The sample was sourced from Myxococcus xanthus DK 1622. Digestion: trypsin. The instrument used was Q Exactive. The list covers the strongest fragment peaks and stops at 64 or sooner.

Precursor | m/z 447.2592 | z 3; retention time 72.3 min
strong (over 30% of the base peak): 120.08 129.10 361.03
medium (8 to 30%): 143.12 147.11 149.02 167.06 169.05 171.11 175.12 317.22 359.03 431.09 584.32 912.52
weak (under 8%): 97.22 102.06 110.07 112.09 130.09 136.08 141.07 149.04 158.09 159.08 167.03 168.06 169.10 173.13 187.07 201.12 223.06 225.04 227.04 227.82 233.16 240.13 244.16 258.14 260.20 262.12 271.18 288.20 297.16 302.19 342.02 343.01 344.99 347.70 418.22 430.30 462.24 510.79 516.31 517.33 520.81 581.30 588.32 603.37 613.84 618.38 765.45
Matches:
* LGEKFFTSLGLK	high
Mods: none
Mass error: +0.8 ppm
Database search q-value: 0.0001
Protein match: Peptidyl-dipeptidase A (MXAN_3581, Q1D6F2)
Protein positions: 330-341
Taxon: Myxococcus xanthus
Precursor neutral mass: 1338.756 Da
Residues the ladder does not order: none
Fragment ions: y1 at 147.11, y2 at 260.20, y3 at 317.22, y4 at 430.30, y5 at 517.33, y6 at 618.38, y7 at 765.45, y8 at 912.52, y9++ at 520.81, y11++ at 613.84, b2 at 171.11, y1-H2O at 129.10, y1-NH3 at 130.09, b11-H2O++ at 588.32, a2 at 143.12, int SLG-H2O at 240.13, int SLG at 258.14, int GEKF at 462.24, immonium E at 102.06, immonium F at 120.08